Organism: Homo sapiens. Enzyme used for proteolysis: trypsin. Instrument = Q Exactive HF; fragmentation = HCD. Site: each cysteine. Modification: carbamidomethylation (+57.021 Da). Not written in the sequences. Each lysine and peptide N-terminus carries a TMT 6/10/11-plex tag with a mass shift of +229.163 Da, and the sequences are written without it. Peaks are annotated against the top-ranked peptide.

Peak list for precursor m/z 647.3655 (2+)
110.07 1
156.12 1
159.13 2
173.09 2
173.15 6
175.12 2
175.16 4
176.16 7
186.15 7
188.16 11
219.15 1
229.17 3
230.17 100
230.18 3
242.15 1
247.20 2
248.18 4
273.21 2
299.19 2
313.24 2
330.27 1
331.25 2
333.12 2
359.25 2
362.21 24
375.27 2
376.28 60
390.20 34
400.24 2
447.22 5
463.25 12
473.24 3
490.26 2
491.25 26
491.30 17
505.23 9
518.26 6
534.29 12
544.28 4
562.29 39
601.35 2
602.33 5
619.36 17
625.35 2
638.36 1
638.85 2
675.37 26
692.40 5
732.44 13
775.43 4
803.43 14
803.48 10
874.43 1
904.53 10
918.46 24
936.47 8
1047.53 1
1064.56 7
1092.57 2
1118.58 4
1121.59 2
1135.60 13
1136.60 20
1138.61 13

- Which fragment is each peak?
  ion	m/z
y1 +K	376.28
y2 +D	491.30
y3 +Q	619.36
y4 +L	732.44
y5 +A	803.48
y6 +T	904.53
b1 +C	390.20
b2 +T	491.25
b3 +A	562.29
b4 +L	675.37
b5 +Q	803.43
b6 +D	918.46
y1-NH3	359.25
y3-H2O	601.35
y3-NH3	602.33
b2-H2O	473.24
b3-H2O	544.28
a1	362.21
a2	463.25
a3	534.29
a5	775.43
precursor-H2O^2	638.36
precursor-NH3^2	638.85
int(TA)	173.09
int(LQ)	242.15
intact tag	230.17

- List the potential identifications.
  CTALQDK (prob. 99%)

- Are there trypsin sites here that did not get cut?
  The peptide contains none.

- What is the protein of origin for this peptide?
  THO complex subunit 2 (THOC2, Q8NI27), residues 931 to 937.

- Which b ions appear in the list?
  b1, b2, b3, b4, b5 and b6.

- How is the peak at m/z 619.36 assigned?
  m/z 619.36, ion y3, the last 3 residues (QDK), charge 1+.